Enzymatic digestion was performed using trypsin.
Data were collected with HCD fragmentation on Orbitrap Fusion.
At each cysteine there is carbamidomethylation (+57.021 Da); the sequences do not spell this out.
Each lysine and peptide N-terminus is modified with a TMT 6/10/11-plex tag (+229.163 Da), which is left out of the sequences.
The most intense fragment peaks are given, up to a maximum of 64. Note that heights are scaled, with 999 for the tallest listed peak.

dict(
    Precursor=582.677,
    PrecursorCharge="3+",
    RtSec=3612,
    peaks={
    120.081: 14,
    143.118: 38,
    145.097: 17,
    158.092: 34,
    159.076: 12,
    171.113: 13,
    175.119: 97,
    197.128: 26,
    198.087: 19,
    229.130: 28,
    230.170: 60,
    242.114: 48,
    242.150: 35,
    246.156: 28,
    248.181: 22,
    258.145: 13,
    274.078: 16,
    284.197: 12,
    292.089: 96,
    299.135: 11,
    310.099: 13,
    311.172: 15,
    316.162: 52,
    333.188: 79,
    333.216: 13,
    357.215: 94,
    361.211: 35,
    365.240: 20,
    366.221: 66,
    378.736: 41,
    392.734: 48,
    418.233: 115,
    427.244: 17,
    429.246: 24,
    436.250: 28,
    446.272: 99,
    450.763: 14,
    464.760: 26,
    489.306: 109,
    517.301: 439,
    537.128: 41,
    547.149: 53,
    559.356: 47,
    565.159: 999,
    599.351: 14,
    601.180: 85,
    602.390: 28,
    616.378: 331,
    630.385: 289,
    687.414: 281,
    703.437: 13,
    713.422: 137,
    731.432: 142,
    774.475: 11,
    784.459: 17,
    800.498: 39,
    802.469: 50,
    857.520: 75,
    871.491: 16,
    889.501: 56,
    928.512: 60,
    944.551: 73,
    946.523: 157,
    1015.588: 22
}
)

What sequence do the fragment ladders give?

Taking the precursor at m/z 582.677 with its charge of 3+, we get a neutral mass of 1745.009 Da.

The y ions, taken from the C-terminus, build up from water plus a proton (19.018):
y1 175.119: +156.101 = R
y2 246.156: +71.037 = A
y3 333.188: +87.032 = S
y4 446.272: +113.084 = L/I
y5 559.356: +113.084 = L/I
y6 616.378: +57.022 = G
y7 687.414: +71.036 = A
y8 800.498: +113.084 = L/I
y9 857.520: +57.022 = G
y10 944.551: +87.031 = S
y11 1015.588: +71.037 = A
Last y ion to MH+: 730.43 = a gap, not read here

Series: b; read from: N-terminus; start: a proton (1.007):
b1 361.211: +360.204 = M with the terminal +229.16
b2 418.233: +57.022 = G
b3 517.301: +99.068 = V
b4 630.385: +113.084 = L/I
b5 731.432: +101.047 = T
b6 802.469: +71.037 = A
b7 889.501: +87.032 = S
b8 946.523: +57.022 = G

The match is MGVITASGLAGLLSAR (calculated mass 1745.007 Da). Note that the steps do not separate L from I.

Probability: 99%
Assignments: 143.12: internal-GL-CO; 158.09: y1-NH3; 159.08: internal-AS; 171.11: internal-GL; 175.12: y1; 229.13: y2-NH3; 230.17: intact tag; 242.15: internal-GLA; 246.16: y2; 258.15: internal-SGL; 284.20: internal-GLL; 316.16: y3-NH3; 333.19: y3; 333.22: a1; 361.21: b1; 418.23: b2; 429.25: y4-NH3; 446.27: y4; 489.31: a3; 517.30: b3; 559.36: y5; 599.35: y6-NH3; 602.39: a4; 616.38: y6; 630.39: b4; 687.41: y7; 703.44: a5; 713.42: b5-H2O; 731.43: b5; 774.48: a6; 784.46: b6-H2O; 800.50: y8; 802.47: b6; 857.52: y9; 871.49: b7-H2O; 889.50: b7; 928.51: b8-H2O; 944.55: y10; 946.52: b8; 1015.59: y11